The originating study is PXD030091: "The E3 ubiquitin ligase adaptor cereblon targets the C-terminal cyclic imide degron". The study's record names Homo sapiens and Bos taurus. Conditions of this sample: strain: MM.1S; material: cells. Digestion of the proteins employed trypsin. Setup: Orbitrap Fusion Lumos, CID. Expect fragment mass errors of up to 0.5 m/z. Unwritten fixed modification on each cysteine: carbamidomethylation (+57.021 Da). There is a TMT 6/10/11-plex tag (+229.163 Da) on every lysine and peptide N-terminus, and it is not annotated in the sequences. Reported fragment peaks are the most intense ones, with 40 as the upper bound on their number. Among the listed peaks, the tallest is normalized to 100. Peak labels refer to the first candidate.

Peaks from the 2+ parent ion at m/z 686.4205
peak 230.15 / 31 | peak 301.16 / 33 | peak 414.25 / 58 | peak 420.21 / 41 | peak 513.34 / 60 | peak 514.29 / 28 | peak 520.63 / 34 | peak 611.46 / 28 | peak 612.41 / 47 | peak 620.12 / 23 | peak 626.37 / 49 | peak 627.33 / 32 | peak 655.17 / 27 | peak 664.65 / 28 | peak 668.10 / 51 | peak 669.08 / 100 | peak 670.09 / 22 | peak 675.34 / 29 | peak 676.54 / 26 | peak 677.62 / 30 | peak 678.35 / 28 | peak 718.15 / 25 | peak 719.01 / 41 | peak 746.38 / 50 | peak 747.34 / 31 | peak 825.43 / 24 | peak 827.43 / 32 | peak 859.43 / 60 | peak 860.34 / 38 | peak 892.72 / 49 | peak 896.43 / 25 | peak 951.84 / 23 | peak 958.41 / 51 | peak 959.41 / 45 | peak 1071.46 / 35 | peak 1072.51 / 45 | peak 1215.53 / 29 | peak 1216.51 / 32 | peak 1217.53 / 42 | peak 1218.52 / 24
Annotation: [(675.34, "y6"), (746.38, "y7 +A"), (859.43, "y8 +I"), (958.41, "y9 +V"), (1071.46, "y10 +L"), (301.16, "b1 +A"), (414.25, "b2 +L"), (513.34, "b3 +V"), (626.37, "b4 +I"), (825.43, "b6 +AQ"), (896.43, "b7 +A"), (677.62, "p-H2O++"), (678.35, "p-NH3++"), (514.29, "b3 M+1"), (747.34, "y7 M+1"), (860.34, "y8 M+1")]
Match: ALVIAQALGMR
Probability correct: 0.99
Runners-up: none in contention
Mods: only the fixed ones
Chemical formula: C58[13C]4H111N16[15N]O15S
Precursor mass error: -0.5 ppm
Backbone bonds with an ion: 7 of 10
Protein match: Z-DNA-binding protein 1 (ZBP1, Q9H171)
Protein's organism: Homo sapiens
Measured neutral mass: 1370.826 Da
Order not shown by the fragments: L8-R11